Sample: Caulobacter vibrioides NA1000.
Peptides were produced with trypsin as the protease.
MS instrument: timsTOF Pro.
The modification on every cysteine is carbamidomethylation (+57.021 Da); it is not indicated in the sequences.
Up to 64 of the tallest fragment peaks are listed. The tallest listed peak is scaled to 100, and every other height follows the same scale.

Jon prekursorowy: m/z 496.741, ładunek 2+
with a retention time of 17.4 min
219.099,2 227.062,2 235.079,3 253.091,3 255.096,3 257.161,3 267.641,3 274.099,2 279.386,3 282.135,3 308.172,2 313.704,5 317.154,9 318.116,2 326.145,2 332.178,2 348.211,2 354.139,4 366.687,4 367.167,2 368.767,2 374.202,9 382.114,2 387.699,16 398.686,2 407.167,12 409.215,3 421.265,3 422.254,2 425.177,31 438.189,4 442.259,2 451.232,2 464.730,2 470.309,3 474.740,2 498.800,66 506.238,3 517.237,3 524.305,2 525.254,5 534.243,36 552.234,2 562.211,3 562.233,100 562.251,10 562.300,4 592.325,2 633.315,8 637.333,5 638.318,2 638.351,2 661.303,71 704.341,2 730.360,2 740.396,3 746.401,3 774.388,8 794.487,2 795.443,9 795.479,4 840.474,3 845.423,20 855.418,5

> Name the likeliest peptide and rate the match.
HDTAHVLAE, firm

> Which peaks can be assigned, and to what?
219.099 y2, 332.178 y3, 740.396 y7, 855.418 y8, 253.091 b2, 354.139 b3, 425.177 b4, 562.233 b5, 661.303 b6, 774.388 b7, 387.699 b7++, 845.423 b8, 235.079 b2-H2O, 407.167 b4-H2O, 326.145 a3, 534.243 a5, 308.172 internal AHV

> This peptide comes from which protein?
Threonine--tRNA ligase (thrS, B8GZS7), residues 78 to 86.

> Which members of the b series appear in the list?
b2, b3, b4, b5, b6, b7 and b8.

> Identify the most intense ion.
That's b5 at m/z 562.233, in other words the first 5 residues (HDTAH), charge 1+.